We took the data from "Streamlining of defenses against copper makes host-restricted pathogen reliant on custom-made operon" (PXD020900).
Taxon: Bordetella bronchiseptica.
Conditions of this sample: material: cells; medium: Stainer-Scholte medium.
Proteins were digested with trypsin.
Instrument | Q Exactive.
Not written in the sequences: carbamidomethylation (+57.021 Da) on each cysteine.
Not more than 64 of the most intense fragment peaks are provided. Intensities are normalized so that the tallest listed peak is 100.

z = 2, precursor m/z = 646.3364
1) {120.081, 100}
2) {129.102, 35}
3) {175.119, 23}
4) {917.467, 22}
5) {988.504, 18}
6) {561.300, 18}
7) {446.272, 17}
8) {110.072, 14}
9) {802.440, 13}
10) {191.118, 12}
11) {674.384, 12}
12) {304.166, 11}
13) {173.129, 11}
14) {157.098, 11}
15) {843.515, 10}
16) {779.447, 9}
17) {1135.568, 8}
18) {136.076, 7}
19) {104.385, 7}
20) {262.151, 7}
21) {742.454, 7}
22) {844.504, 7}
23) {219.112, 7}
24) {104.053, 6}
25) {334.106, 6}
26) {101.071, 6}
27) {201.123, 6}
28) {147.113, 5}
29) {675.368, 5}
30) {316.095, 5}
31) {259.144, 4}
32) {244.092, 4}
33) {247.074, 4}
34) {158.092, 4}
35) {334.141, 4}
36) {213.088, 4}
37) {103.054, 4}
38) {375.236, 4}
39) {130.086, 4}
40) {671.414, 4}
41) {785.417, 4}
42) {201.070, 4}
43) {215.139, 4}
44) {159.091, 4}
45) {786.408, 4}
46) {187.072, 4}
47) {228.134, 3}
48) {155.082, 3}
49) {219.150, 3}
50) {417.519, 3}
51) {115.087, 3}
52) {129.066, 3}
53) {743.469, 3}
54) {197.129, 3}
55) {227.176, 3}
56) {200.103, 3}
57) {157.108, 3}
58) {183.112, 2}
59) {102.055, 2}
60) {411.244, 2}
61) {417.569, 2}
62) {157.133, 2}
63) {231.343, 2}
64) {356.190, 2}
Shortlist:
1. GVFADQLDAISR 99%
Modified residues: none
Elemental formula: C56H90N16O19
Calculated monoisotopic mass: 1290.6568 Da
Precursor mass error: +1.1 ppm
Share of listed intensity explained: 68%
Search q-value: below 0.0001
Taxon: Bordetella bronchiseptica
Neutral mass: 1290.658 Da
Assigned peaks:
- immonium F, 120.08
- a2+, 129.10
- y1+, 175.12
- y8+, 917.47
- y9+, 988.50
- y5+, 561.30
- y4+, 446.27
- y7+, 802.44
- FA-CO internal, 191.12
- y6+, 674.38
- b3+, 304.17
- IS-CO internal, 173.13
- b2+, 157.10
- y10+, 1135.57
- y2+, 262.15
- FA internal, 219.11
- immonium Q, 101.07
- IS internal, 201.12
- DQ internal, 244.09
- y1-NH3+, 158.09
- FAD internal, 334.14
- y3+, 375.24
- y7-NH3+, 785.42
- AD internal, 187.07
- y1-H2O+, 157.11
- IS-H2O internal, 183.11